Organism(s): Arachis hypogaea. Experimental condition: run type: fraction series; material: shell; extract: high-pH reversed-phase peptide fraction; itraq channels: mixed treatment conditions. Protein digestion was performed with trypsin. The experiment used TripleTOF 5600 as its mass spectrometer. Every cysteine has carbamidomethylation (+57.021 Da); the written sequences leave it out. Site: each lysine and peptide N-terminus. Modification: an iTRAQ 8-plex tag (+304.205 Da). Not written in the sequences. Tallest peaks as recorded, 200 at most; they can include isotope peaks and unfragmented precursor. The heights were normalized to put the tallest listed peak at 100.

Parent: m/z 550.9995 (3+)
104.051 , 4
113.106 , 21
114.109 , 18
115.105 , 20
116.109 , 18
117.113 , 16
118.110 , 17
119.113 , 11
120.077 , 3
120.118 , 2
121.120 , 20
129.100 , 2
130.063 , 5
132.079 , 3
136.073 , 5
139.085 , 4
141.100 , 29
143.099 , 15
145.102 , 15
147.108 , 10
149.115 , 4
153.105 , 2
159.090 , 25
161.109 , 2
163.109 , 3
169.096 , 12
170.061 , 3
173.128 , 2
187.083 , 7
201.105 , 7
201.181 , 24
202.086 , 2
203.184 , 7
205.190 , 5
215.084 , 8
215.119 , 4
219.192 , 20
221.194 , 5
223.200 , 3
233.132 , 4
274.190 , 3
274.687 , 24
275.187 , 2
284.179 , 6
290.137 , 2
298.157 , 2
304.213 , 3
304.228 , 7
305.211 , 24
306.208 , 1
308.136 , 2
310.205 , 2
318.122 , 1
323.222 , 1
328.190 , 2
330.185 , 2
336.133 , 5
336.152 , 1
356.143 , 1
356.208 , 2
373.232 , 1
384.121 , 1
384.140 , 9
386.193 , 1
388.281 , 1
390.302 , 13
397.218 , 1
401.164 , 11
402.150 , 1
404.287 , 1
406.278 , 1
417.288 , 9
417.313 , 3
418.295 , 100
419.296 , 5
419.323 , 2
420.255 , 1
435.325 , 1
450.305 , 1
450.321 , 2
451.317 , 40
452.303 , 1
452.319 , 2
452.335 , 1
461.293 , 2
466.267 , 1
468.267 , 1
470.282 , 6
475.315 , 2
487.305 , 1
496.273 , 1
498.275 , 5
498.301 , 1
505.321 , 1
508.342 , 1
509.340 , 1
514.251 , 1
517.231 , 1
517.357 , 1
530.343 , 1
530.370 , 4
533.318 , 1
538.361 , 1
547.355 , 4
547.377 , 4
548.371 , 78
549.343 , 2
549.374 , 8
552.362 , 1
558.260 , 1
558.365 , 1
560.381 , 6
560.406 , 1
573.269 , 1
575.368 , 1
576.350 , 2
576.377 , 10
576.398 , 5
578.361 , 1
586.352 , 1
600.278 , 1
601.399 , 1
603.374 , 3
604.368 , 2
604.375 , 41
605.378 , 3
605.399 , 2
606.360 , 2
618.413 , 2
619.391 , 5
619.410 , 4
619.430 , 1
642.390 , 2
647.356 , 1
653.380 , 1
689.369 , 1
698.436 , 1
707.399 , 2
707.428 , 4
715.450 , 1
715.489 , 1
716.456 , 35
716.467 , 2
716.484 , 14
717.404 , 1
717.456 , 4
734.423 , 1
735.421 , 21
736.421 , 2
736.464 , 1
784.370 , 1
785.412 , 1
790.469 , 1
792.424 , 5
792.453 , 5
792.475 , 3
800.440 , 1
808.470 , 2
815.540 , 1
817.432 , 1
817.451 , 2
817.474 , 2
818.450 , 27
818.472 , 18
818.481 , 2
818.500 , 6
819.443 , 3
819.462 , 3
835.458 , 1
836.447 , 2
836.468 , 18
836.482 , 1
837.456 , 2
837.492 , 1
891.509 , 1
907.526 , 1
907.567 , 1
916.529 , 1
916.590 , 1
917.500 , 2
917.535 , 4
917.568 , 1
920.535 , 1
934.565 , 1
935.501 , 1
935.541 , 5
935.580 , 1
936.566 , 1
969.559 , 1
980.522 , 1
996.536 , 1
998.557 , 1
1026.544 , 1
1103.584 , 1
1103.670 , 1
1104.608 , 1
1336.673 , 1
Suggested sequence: IWMTVPAPK 99%
Modifications: only the fixed ones
Error: -1.3 ppm
Explained intensity: 58%
Backbone bonds with an ion: 8 of 8
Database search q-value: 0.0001
Order not shown by the fragments: none
Fragment matches: 104.051 imm. M, 113.106 reporter, 114.109 reporter, 115.105 reporter, 116.109 reporter, 117.113 reporter, 118.110 reporter, 119.113 reporter, 120.118 reporter, 121.120 reporter, 159.090 imm. W, 169.096 internal PA, 274.687 y2^2, 275.187 y2^2+i, 305.211 whole tag, 310.205 y3^2, 390.302 a1, 418.295 b1, 419.296 b1+i, 451.317 y1, 452.319 y1+i, 548.371 y2, 549.374 y2+i, 576.377 a2, 601.399 y3-18, 604.375 b2, 605.378 b2+i, 619.410 y3, 707.428 a3, 716.456 y4, 717.404 b3-18, 735.421 b3, 736.421 b3+i, 808.470 a4, 815.540 y5, 818.450 b4-18, 836.468 b4, 916.590 y6, 917.535 b5-18, 935.541 b5